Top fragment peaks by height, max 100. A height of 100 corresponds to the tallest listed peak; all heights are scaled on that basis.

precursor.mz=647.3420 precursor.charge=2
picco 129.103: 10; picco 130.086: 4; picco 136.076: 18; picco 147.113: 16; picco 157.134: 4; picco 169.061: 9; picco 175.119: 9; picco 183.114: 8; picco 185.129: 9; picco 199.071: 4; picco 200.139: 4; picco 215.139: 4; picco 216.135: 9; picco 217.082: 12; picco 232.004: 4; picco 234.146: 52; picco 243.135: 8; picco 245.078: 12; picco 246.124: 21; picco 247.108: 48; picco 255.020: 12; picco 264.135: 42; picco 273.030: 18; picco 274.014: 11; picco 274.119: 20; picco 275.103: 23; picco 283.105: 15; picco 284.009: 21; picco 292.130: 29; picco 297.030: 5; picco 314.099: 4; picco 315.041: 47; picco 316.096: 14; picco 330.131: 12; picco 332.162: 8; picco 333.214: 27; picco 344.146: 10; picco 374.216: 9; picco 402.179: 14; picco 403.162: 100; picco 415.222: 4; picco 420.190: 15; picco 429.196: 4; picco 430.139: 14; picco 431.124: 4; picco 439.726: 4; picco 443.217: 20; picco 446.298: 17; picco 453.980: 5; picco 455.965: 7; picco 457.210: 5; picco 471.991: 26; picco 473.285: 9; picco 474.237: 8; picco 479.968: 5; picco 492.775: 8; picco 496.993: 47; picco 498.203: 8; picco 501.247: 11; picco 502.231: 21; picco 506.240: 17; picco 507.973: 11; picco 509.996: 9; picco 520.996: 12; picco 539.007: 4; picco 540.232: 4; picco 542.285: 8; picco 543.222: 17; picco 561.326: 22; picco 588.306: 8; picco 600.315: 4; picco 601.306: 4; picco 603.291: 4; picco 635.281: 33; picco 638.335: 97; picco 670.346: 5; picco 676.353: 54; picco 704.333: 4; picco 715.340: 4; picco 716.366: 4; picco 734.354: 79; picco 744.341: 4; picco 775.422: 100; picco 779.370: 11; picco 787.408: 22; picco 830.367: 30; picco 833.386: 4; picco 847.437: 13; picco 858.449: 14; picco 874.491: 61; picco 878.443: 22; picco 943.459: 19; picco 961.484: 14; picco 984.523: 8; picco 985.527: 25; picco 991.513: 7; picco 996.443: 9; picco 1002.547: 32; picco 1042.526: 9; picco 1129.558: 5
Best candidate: QYQVVDDIVSK
Match confidence: 99%
Modifications: none
Chemical formula: C57H92N14O20
Calculated mass: 1292.6612 Da
Error: +6.3 ppm
Matched intensity: 54%
Cleavages seen: 9 of 10
Protein's organism: Homo sapiens
Neutral mass: 1292.669 Da
Explained peaks: 147.113 is y1+ | 234.146 is y2+ | 333.214 is y3+ | 446.298 is y4+ | 561.326 is y5+ | 676.353 is y6+ | 775.422 is y7+ | 874.491 is y8+ | 1002.547 is y9+ | 292.130 is b2+ | 420.190 is b3+ | 129.103 is y1-H2O+ | 130.086 is y1-NH3+ | 216.135 is y2-H2O+ | 985.527 is y9-NH3+ | 492.775 is y9-H2O++ | 274.119 is b2-H2O+ | 275.103 is b2-NH3+ | 402.179 is b3-H2O+ | 403.162 is b3-NH3+ | 501.247 is b4-H2O+ | 502.231 is b4-NH3+ | 600.315 is b5-H2O+ | 601.306 is b5-NH3+ | 715.340 is b6-H2O+ | 830.367 is b7-H2O+ | 943.459 is b8-H2O+ | 1042.526 is b9-H2O+ | 1129.558 is b10-H2O+ | 264.135 is a2+ | 638.335 is p-H2O++ | 330.131 is int. VDD | 344.146 is int. DDI | 415.222 is int. DIVS | 429.196 is int. VVDD | 443.217 is int. VDDI | 136.076 is Y immonium

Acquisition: The sample was taken from Homo sapiens. The spectra were recorded with HCD fragmentation.